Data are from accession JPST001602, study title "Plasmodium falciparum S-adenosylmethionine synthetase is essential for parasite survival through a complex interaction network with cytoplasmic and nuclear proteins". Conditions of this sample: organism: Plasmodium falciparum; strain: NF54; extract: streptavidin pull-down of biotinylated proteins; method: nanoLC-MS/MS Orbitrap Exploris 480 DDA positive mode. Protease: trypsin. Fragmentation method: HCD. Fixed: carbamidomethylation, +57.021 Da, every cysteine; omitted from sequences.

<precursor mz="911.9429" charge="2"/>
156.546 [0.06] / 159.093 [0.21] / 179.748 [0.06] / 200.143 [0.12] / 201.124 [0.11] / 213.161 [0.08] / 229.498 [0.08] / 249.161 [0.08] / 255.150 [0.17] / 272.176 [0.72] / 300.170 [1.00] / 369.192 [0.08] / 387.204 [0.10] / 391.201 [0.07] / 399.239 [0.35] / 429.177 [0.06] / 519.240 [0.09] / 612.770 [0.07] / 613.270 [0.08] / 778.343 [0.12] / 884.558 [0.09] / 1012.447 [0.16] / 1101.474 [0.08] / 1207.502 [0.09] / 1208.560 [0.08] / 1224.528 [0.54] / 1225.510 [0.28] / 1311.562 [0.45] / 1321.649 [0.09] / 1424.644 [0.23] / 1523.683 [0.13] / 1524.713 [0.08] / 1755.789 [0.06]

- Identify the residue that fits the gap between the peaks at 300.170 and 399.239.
  That is a gap of 99.069, so it matches valine (V) (residue mass 99.068).

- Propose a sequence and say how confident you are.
  WLVISPDSFMQNEEK
Certainty: 99%

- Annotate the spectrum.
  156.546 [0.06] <unknown> / 159.093 [0.21] <imm(W)> / 179.748 [0.06] <unknown> / 200.143 [0.12] <unknown> / 201.124 [0.11] <int. IS> / 213.161 [0.08] <int. LV> / 229.498 [0.08] <unknown> / 249.161 [0.08] <unknown> / 255.150 [0.17] <unknown> / 272.176 [0.72] <a(2)> / 300.170 [1.00] <b(2)> / 369.192 [0.08] <unknown> / 387.204 [0.10] <unknown> / 391.201 [0.07] <unknown> / 399.239 [0.35] <b(3)> / 429.177 [0.06] <unknown> / 519.240 [0.09] <y(4)> / 612.770 [0.07] <y(10)^2> / 613.270 [0.08] <y(10)^2+i> / 778.343 [0.12] <y(6)> / 884.558 [0.09] <unknown> / 1012.447 [0.16] <y(8)> / 1101.474 [0.08] <unknown> / 1207.502 [0.09] <y(10)-NH3> / 1208.560 [0.08] <unknown> / 1224.528 [0.54] <y(10)> / 1225.510 [0.28] <unknown> / 1311.562 [0.45] <y(11)> / 1321.649 [0.09] <unknown> / 1424.644 [0.23] <y(12)> / 1523.683 [0.13] <y(13)> / 1524.713 [0.08] <unknown> / 1755.789 [0.06] <unknown>

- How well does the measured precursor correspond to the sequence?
  Calculated m/z: 911.9376; error: +5.8 ppm.

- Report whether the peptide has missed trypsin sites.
  No, none.

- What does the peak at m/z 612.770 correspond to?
  At m/z 612.770 the ion is y(10)^2, which denotes the last 10 residues (PDSFMQNEEK), charge 2+.